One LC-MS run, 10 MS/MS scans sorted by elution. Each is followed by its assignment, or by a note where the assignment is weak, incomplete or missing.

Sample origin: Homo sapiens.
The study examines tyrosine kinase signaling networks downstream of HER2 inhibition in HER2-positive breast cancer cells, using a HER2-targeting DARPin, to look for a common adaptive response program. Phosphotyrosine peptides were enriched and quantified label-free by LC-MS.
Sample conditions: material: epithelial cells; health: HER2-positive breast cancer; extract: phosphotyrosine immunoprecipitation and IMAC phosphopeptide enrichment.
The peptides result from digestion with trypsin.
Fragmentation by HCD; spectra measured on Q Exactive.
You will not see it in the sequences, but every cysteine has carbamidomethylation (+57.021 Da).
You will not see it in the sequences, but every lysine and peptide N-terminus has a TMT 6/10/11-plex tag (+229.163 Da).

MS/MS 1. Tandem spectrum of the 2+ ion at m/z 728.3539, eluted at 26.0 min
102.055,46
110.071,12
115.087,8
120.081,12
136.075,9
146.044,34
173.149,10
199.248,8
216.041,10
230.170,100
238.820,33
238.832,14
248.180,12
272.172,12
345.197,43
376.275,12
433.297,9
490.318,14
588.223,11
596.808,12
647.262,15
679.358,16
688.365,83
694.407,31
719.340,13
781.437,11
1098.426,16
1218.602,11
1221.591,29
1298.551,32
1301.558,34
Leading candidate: DY(+79.97)SSGFGGK (confidence 95%)
Elemental formula: C56[13C]8H97N12[15N]2O22P; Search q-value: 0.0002; Neutral mass: 1454.693 Da
Explained peaks: 230.17 is whole tag; 345.20 is b_1; 694.41 is y_5; 679.36 is prec-H3PO4++; 647.26 is a_3; 490.32 is y_3; 719.34 is prec-H2O++; 376.28 is y_1; 120.08 is F immonium; 781.44 is y_6; 588.22 is b_2; 216.04 is Y(ph) immonium; 433.30 is y_2; 136.08 is Y immonium

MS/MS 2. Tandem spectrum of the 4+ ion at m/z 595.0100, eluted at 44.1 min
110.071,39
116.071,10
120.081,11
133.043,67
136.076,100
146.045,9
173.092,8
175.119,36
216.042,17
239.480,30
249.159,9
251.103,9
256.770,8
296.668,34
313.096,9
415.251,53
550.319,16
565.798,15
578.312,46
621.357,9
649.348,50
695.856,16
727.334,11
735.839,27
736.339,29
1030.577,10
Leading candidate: QGYACPY(+79.97)YHNS(+79.97)KDR (confidence 45%); QGYACPYY(+79.97)HNS(+79.97)KDR (confidence 40%); QGYACPY(+79.97)Y(+79.97)HNSKDR (confidence 5%)
Neutral mass: 2376.011 Da
Explained peaks (best match): 136.08 is Y immonium; 133.04 is C(cam) immonium; 415.25 is b_2; 649.35 is b_4; 578.31 is b_3; 110.07 is H immonium; 175.12 is y_1; 736.34 is y_9-H3PO4++ isotope; 735.84 is y_9-H3PO4++; 216.04 is Y(ph) immonium; 550.32 is a_3; 565.80 is y_7-H3PO4++; 621.36 is a_4

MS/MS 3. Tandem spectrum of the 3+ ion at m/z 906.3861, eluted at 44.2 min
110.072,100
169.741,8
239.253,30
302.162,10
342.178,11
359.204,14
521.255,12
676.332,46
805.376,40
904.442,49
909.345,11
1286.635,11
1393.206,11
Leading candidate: TTEDEVHICHNQDGY(+79.97)SYPSR (confidence 50%); TTEDEVHICHNQDGYSY(+79.97)PSR (confidence 35%)
Neutral mass: 2716.136 Da
Explained peaks (best match): 110.07 is H immonium; 904.44 is b_6; 676.33 is b_4; 805.38 is b_5; 359.20 is y_3; 521.26 is b_7++; 909.35 is y_7; 342.18 is y_3-NH3

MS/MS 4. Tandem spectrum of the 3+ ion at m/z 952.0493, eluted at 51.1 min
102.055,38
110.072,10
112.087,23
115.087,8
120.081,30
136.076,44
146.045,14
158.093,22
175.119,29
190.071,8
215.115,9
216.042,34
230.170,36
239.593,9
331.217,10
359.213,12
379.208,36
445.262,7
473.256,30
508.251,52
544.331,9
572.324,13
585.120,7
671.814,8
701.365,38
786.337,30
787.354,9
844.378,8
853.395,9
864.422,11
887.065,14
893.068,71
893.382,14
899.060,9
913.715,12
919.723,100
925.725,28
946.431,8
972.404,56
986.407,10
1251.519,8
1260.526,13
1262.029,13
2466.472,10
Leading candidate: ENVEY(+79.97)IEREES(+79.97)DGEYDEFGR (confidence 99%)
Elemental formula: C112[13C]4H171N28[15N]O51P2; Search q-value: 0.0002; Neutral mass: 2853.126 Da
Explained peaks: 972.40 is y_8; 508.25 is y_4; 136.08 is Y immonium; 102.06 is E immonium; 701.37 is b_4; 379.21 is y_3; 230.17 is whole tag; 216.04 is Y(ph) immonium; 473.26 is b_2; 120.08 is F immonium; 786.34 is y_6; 175.12 is y_1; 112.09 is R-NH3 immonium; 158.09 is y_1-NH3; 572.32 is b_3; 359.21 is b_1; 331.22 is a_1; 544.33 is a_3; 215.12 is y_2-NH3; 671.81 is b_8++; 445.26 is a_2

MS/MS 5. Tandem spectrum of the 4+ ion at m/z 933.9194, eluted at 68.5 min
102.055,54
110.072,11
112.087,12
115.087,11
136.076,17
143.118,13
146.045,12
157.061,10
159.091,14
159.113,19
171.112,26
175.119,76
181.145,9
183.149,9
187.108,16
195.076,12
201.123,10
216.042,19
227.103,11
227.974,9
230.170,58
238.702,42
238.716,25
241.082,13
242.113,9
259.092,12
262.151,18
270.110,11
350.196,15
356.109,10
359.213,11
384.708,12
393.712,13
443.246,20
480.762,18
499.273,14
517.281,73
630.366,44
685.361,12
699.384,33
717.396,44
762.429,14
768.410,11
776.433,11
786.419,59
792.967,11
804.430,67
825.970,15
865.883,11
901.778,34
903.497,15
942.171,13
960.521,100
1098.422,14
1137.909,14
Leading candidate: EGTLSSVGLSSVLGTEEEDEDEEYEY(+79.97)MNRR (confidence 35%); EGTLSSVGLSSVLGTEEEDEDEEY(+79.97)EYMNRR (confidence 35%); EGTLSSVGLS(+79.97)SVLGTEEEDEDEEYEYMNRR (confidence 5%); EGTLSSVGLSS(+79.97)VLGTEEEDEDEEYEYMNRR (confidence 5%)
Neutral mass: 3731.648 Da
Explained peaks (best match): 960.52 is b_8; 175.12 is y_1; 517.28 is b_3; 804.43 is b_6; 786.42 is b_6-H2O; 230.17 is whole tag; 102.06 is E immonium; 717.40 is b_5; 630.37 is b_4; 699.38 is b_5-H2O; 171.11 is internal GL; 159.11 is internal SV-CO; 216.04 is Y(ph) immonium; 136.08 is Y immonium; 187.11 is internal SV; 903.50 is b_7; 499.27 is b_3-H2O; 241.08 is internal EE-H2O; 143.12 is internal GL-CO; 259.09 is internal EE; 112.09 is R-NH3 immonium; 776.43 is a_6; 359.21 is b_1; 201.12 is internal LS

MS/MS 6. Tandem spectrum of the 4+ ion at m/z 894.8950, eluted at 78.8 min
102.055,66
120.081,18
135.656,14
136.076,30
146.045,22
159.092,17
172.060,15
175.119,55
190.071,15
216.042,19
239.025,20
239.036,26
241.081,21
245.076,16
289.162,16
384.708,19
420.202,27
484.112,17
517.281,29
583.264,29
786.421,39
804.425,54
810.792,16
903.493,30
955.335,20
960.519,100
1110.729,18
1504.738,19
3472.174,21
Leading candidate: EGTLSSVGLSSVLGTEEEDEDEEY(+79.97)EYMNR (confidence 85%)
Elemental formula: C143[13C]4H228N34[15N]O64PS; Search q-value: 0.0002; Neutral mass: 3575.551 Da
Explained peaks: 960.52 is b_8; 102.06 is E immonium; 175.12 is y_1; 804.43 is b_6; 786.42 is b_6-H2O; 136.08 is Y immonium; 903.49 is b_7; 517.28 is b_3; 583.26 is y_4; 420.20 is y_3; 955.34 is y_6; 216.04 is Y(ph) immonium; 245.08 is internal ED; 289.16 is y_2

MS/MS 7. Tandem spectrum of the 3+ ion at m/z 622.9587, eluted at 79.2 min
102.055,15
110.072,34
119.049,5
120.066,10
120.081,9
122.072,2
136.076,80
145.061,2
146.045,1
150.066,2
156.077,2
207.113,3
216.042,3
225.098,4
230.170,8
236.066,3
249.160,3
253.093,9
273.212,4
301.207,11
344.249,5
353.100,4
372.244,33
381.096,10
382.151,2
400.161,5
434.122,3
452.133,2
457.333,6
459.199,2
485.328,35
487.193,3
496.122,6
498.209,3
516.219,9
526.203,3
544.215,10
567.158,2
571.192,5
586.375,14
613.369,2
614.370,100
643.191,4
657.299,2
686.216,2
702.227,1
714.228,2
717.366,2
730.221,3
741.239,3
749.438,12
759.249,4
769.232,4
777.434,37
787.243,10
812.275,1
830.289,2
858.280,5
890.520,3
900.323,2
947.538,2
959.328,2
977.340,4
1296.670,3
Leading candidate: AALEYLGSFDHY(+79.97)AT (confidence 99%)
Elemental formula: C80[13C]4H121N17[15N]O28P; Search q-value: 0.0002; Neutral mass: 1865.854 Da
Explained peaks: 614.37 is b_4; 136.08 is Y immonium; 777.43 is b_5; 485.33 is b_3; 110.07 is H immonium; 372.24 is b_2; 102.06 is y_1-H2O; 586.38 is a_4; 749.44 is a_5; 301.21 is b_1; 120.07 is y_1; 381.10 is internal HY(+79.97); 120.08 is F immonium; 253.09 is internal DH; 230.17 is whole tag; 457.33 is a_3; 496.12 is internal DHY(+79.97); 571.19 is y_4; 344.25 is a_2; 400.16 is internal FDH; 353.10 is internal HY(+79.97)-CO; 225.10 is internal DH-CO; 273.21 is a_1; 977.34 is y_8; 643.19 is internal FDHY(+79.97); 487.19 is internal SFDH; 216.04 is Y(ph) immonium; 1296.67 is b_10; 890.52 is b_6; 686.22 is y_5; 452.13 is internal HY(+79.97)A; 959.33 is y_8-H2O; 567.16 is internal DHY(+79.97)A; 717.37 is b_11++; 145.06 is internal GS; 947.54 is b_7

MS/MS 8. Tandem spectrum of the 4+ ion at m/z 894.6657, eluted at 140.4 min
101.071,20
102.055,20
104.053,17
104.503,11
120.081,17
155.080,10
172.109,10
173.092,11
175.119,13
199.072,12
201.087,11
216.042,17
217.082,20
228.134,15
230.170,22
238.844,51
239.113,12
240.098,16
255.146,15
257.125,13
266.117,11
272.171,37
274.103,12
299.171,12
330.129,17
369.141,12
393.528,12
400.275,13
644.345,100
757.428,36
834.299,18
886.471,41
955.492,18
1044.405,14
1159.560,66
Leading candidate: VAEDLESEGLMAEEVQAVQQQEVY(+79.97)GMMPR (confidence 90%)
Elemental formula: C145[13C]4H241N37[15N]O55PS3; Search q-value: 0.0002; Neutral mass: 3574.634 Da
Explained peaks: 644.35 is b_4; 1159.56 is b_9; 886.47 is b_6; 272.17 is y_2; 757.43 is b_5; 230.17 is whole tag; 102.06 is E immonium; 217.08 is internal ES; 101.07 is Q immonium; 834.30 is y_6; 955.49 is b_7-H2O; 104.05 is M immonium; 330.13 is internal AEE; 216.04 is Y(ph) immonium; 255.15 is y_2-NH3; 228.13 is internal VQ; 1044.41 is y_8-H2O; 257.13 is internal QQ; 400.28 is b_2; 175.12 is y_1; 274.10 is internal SEG; 299.17 is internal VQA; 199.07 is internal ES-H2O; 173.09 is internal AE-CO; 201.09 is internal AE

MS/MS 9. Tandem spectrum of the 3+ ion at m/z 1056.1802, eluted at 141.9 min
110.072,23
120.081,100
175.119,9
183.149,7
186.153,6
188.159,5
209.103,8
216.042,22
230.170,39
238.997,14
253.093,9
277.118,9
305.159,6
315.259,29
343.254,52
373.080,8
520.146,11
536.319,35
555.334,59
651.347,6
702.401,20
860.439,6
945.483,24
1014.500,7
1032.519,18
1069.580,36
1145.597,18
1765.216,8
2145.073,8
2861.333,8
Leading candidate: LPDFQDSIFEY(+79.97)FNTAPLAHDLTFR (confidence 75%); LPDFQDSIFEYFNT(+79.97)APLAHDLTFR (confidence 15%)
Neutral mass: 3165.519 Da
Explained peaks (best match): 120.08 is F immonium; 555.33 is b_3; 343.25 is b_1; 230.17 is whole tag; 1069.58 is y_9; 536.32 is y_4; 315.26 is a_1; 945.48 is b_6; 110.07 is H immonium; 216.04 is Y(ph) immonium; 702.40 is b_4; 1145.60 is b_8; 1032.52 is b_7; 520.15 is internal FEY(+79.97); 175.12 is y_1; 277.12 is internal FE; 253.09 is internal HD; 373.08 is internal EY(+79.97); 209.10 is internal AH; 1014.50 is b_7-H2O; 651.35 is y_5; 305.16 is y_2-NH3

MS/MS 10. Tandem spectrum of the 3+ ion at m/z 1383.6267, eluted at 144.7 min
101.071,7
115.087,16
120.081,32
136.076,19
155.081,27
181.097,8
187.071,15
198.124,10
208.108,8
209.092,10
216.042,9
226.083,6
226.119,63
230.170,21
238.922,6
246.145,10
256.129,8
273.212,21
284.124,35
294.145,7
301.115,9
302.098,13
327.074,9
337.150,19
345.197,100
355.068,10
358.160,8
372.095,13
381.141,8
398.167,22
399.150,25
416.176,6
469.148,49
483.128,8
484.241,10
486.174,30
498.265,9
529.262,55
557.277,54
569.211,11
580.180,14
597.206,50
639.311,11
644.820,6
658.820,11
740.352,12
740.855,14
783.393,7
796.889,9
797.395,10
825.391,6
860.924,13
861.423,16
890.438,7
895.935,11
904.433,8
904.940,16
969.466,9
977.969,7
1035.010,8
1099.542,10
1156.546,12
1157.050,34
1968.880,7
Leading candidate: DPDERPTFEYIQSFLEDY(+79.97)FTATEPQYQPGENL (confidence 45%); DPDERPTFEYIQSFLEDYFTATEPQY(+79.97)QPGENL (confidence 45%)
Neutral mass: 4147.858 Da
Explained peaks (best match): 345.20 is b_1; 529.26 is y_5; 557.28 is b_3; 284.12 is internal PGE; 120.08 is F immonium; 398.17 is internal PGEN; 230.17 is whole tag; 136.08 is Y immonium; 904.94 is b_13++ isotope; 861.42 is b_12++ isotope; 740.86 is b_10++ isotope; 860.92 is b_12++; 740.35 is b_10++; 1156.55 is b_17++; 658.82 is b_9++; 639.31 is y_6-H2O; 246.15 is y_2; 797.40 is b_11++ isotope; 969.47 is b_14-NH3++; 216.04 is Y(ph) immonium; 301.12 is internal GEN; 796.89 is b_11++; 904.43 is b_13++; 358.16 is y_3-NH3; 977.97 is b_14++; 101.07 is Q immonium; 825.39 is b_5-NH3